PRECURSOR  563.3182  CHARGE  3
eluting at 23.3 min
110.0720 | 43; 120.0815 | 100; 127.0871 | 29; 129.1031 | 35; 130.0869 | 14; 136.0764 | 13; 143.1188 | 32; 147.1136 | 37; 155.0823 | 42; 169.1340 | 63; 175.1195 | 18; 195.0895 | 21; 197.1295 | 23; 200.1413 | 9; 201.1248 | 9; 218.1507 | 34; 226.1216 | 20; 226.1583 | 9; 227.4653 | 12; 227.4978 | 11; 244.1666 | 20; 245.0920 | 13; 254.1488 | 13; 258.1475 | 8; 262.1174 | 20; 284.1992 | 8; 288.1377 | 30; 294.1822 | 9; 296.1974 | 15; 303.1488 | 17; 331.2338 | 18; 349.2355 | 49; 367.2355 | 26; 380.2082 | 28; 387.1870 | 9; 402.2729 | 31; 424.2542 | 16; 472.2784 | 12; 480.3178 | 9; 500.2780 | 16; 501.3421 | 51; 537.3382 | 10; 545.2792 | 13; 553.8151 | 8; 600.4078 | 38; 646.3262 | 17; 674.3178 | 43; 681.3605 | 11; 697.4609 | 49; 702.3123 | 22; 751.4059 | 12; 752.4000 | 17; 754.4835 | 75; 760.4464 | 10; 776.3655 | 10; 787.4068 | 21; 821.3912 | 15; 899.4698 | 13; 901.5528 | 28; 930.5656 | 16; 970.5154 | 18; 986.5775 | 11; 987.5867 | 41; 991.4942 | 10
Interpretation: (+43.01)-IMKEEIFGPVVAIAK
Chance of being right: 85%
Mods: carbamylation on the N-terminus; Elemental formula: C78H130N18O21S; Precursor mass error: -3.0 ppm; Measured neutral mass: 1686.933 Da; Residues whose order the peaks leave open: I1-M2, K3-E4
Peak labels:
- 120.0815: imm(F)
- 127.0871: internal-GP-28
- 129.1031: a1
- 130.0869: y1-17
- 147.1136: y1
- 155.0823: internal-GP
- 169.1340: internal-PV-28
- 197.1295: internal-PV
- 200.1413: y2-18
- 201.1248: y2-17
- 218.1507: y2
- 254.1488: internal-GPV
- 258.1475: internal-KE
- 284.1992: internal-VAI
- 288.1377: b2
- 296.1974: internal-PVV
- 331.2338: y3
- 349.2355: y7^2
- 367.2355: internal-PVVA
- 387.1870: internal-KEE
- 402.2729: y4
- 480.3178: internal-PVVAI
- 501.3421: y5
- 545.2792: b4
- 600.4078: y6
- 646.3262: a5
- 674.3178: b5
- 697.4609: y7
- 754.4835: y8
- 787.4068: b6
- 901.5528: y9
- 991.4942: b8

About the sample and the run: The enzyme used for digestion was trypsin. How were the spectra acquired? On Q Exactive HF, using HCD.